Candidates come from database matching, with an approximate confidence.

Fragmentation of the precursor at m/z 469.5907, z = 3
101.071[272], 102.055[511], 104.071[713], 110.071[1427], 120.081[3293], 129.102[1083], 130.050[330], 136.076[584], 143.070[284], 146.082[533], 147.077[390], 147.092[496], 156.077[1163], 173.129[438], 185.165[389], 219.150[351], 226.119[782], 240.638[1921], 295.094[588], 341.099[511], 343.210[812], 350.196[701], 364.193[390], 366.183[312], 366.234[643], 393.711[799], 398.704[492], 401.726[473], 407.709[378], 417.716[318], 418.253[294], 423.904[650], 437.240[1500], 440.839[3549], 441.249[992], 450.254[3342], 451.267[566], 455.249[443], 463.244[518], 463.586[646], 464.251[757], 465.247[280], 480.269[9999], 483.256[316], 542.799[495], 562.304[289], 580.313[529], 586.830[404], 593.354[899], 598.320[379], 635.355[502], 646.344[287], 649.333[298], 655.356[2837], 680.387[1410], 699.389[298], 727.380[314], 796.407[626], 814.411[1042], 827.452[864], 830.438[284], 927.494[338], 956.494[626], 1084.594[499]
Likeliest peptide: PPQKEFSIPRAH
Certainty: confident, 99%
Not ruled out: none found
PTMs: none; Elemental formula: C64H99N19O17; Calculated mass: 1405.7466 Da; Matched intensity: 63%; Cleavages seen: 8 of 11; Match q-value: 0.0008; Protein: Retinoic acid-induced protein 3 (GPRC5A, Q8NFJ5); Precursor neutral mass: 1405.750 Da
Assignments:
- 156.077: y1
- 480.269: y4
- 240.638: y4 2+
- 593.354: y5
- 680.387: y6
- 827.452: y7
- 956.494: y8
- 1084.594: y9
- 542.799: y9 2+
- 655.356: y11 2+
- 437.240: y11 3+
- 451.267: b4
- 580.313: b5
- 727.380: b6
- 364.193: b6 2+
- 814.411: b7
- 407.709: b7 2+
- 927.494: b8
- 464.251: b8 2+
- 463.244: y4-NH3
- 598.320: y10-NH3 2+
- 562.304: b5-H2O
- 796.407: b7-H2O
- 398.704: b7-H2O 2+
- 455.249: b8-H2O 2+
- 699.389: a6
- 463.586: prec-H2O 3+
- 226.119: int(PQ)
- 483.256: int(PQKE)
- 101.071: Imm-Q
- 102.055: Imm-E
- 110.071: Imm-H
- 120.081: Imm-F

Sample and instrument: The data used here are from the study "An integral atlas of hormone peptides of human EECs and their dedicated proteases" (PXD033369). Species of origin: Homo sapiens. The sample: genotype: wild type. No enzymatic digestion preceded the measurement of these peptides. These spectra were measured on Orbitrap Exploris 480.